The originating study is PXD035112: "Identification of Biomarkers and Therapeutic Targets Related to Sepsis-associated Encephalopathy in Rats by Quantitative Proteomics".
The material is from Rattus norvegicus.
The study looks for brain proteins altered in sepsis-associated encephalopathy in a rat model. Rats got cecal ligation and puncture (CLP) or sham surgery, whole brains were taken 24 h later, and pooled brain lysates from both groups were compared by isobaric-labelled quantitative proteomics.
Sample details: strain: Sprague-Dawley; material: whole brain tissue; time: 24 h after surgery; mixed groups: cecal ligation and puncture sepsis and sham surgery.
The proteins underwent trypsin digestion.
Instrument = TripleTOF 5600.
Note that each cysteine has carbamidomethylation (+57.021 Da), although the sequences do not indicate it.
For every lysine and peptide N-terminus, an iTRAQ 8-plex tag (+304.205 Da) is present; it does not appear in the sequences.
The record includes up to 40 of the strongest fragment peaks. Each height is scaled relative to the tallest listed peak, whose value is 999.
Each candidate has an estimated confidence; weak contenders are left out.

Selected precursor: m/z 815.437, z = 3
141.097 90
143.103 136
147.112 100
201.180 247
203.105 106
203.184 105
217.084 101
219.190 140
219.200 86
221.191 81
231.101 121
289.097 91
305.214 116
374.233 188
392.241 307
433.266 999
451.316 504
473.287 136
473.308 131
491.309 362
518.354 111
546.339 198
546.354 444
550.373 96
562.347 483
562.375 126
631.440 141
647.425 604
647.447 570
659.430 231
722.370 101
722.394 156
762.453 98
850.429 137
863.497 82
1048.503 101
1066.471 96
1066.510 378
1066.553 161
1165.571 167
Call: SVACQTDVVTESTDPVK
Probability: 99%
Molecular formula: C89[13C]14H174N26[15N]2O37S
Theoretical neutral mass: 2443.2726 Da
Intensity explained: 41%
Source protein: Cortactin-binding protein 2 (Cttnbp2, Q2IBD4)
Position in protein: 303-319
Taxon: Rattus norvegicus
Order not shown by the fragments: T6-D7, V9-S12
Annotation: b1 at 392.241, y1 at 451.316, b2-H2O at 473.308, b2 at 491.309, y2 at 550.373, b3 at 562.347, y3 at 647.447, b4 at 722.370, y4 at 762.453, b5 at 850.429, y5 at 863.497, b7-H2O at 1048.503, b7 at 1066.510, b8 at 1165.571